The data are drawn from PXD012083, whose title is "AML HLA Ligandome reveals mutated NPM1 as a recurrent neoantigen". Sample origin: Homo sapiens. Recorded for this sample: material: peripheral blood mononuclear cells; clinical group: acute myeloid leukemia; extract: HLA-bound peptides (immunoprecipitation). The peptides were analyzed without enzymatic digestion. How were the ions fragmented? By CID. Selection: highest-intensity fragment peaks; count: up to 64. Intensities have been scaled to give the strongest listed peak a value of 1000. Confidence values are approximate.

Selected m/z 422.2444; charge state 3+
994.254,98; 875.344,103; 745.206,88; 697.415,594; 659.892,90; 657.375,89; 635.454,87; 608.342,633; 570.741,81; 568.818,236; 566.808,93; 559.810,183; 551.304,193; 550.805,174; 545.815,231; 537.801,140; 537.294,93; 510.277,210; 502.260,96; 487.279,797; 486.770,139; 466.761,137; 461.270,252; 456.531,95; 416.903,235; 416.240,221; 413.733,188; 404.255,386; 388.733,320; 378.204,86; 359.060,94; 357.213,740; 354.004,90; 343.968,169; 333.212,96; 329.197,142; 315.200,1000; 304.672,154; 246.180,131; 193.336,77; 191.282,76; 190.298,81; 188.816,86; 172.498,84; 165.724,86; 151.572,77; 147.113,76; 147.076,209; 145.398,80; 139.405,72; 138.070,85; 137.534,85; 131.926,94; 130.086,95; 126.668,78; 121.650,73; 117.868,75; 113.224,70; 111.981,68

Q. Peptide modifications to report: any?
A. Negative.

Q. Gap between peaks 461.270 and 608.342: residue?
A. Taking the difference yields 147.072, in agreement with phenylalanine (F), residue mass 147.068.

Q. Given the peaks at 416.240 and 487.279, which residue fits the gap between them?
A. The step is 71.039; alanine (A) has residue mass 71.037 and matches it.

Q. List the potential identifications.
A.
- MRKAGIFQSVK: secure

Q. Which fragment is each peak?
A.
147.113  y1
246.180  y2
333.212  y3
461.270  y4
608.342  y5
304.672  y5^2
416.240  b3
487.279  b4
657.375  b6
329.197  b6^2
466.761  b8^2
510.277  b9^2
559.810  b10^2
130.086  y1-NH3
315.200  y3-H2O
550.805  b10-H2O^2
551.304  b10-NH3^2

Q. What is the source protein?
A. Cytochrome c oxidase subunit 6C (COX6C, P09669), residues 65 to 75.

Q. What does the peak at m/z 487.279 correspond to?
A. The peak at m/z 487.279 is the ion b4, which here means the first 4 residues (MRKA), charge 1+.

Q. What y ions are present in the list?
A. y1, y2, y3, y4 and y5.